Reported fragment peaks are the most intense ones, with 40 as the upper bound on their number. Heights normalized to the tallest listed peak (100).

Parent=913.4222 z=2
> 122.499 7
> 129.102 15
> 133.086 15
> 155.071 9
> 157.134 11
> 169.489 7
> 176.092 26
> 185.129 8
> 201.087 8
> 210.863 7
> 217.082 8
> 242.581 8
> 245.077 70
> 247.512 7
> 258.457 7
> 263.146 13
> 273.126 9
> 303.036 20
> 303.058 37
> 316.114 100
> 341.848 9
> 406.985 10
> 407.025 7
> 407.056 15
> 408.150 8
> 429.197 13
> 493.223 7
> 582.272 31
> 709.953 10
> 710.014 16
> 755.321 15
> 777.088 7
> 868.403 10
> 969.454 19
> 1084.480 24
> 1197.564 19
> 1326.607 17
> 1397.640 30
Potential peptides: {"DEAIAELDTLNEDSYK": "very strong"}
Theoretical neutral mass: 1824.8265 Da
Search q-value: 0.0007
Protein's organism: Homo sapiens
Neutral mass: 1824.830 Da
Peptide ends: one end was not made by the enzyme
Labelled peaks:
ion	m/z
y1-H2O	129.102
int. AI-CO	157.134
int. AI	185.129
int. EA	201.087
a2	217.082
b2	245.077
b3	316.114
b4	429.197
y6	755.321
y7	868.403
y8	969.454
y9	1084.480
y10	1197.564
y11	1326.607
y12	1397.640

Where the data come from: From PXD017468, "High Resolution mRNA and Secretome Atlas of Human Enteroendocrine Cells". Sample species: Homo sapiens. Recorded for this sample: material: organoid conditioned medium; treatment: forskolin; dose: 10 µM; time: 24 h secretion after 5 days differentiation; extract: 10 kDa filtrate, endogenous peptides. For digestion, trypsin was used. Instrument: Q Exactive HF, HCD.